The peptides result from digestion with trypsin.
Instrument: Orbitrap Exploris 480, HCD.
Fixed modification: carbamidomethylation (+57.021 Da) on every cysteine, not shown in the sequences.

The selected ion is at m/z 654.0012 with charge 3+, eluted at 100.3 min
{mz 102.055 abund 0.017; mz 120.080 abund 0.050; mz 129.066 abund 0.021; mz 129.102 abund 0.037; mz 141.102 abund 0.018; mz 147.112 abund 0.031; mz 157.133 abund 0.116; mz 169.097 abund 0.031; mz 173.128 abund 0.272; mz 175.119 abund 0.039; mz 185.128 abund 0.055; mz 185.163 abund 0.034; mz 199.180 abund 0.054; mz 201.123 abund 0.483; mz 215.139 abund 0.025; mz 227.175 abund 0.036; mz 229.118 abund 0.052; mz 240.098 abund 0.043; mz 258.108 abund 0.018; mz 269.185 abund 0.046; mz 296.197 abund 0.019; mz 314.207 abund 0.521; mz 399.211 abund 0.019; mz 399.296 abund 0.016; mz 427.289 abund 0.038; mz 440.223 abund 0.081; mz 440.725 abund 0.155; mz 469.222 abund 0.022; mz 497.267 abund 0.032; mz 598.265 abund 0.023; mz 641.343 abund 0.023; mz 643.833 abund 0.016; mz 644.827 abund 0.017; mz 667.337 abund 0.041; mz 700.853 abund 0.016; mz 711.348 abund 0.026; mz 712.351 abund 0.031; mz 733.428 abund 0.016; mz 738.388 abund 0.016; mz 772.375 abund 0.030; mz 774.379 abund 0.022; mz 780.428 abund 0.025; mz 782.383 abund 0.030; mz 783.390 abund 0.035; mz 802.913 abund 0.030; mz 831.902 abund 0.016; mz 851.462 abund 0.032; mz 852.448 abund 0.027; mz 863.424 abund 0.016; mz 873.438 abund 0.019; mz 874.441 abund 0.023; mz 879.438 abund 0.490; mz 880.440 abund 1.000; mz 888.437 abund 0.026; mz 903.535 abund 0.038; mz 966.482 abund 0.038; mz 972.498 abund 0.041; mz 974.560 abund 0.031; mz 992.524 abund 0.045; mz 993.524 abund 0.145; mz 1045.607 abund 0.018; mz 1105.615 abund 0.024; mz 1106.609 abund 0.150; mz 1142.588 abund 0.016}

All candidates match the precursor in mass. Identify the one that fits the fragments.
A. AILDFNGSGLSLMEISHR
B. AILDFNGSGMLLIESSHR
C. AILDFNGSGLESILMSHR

A. Per candidate, the matched b and y ions number 12 for A, 9 for B and 10 for C.

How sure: 0.99
Marked peaks: Imm-E 102.055 | Imm-F 120.080 | a2 157.133 | y1 175.119 | b2 185.128 | y3 399.211 | y5 641.343 | y12++ 643.833 | y13++ 700.853 | y6 772.375 | y14++ 774.379 | y15++ 831.902 | y16-H2O++ 879.438 | y16++ 888.437 | y8 972.498 | y10 1142.588
Probable co-eluting peptide: SILLPALEYMR [z=2] - b2 201.123 | b3 314.207 | b4 427.289 | y3 469.222 | y4 598.265 | y5 711.348 | y6 782.383 | y8 992.524 | y9 1105.615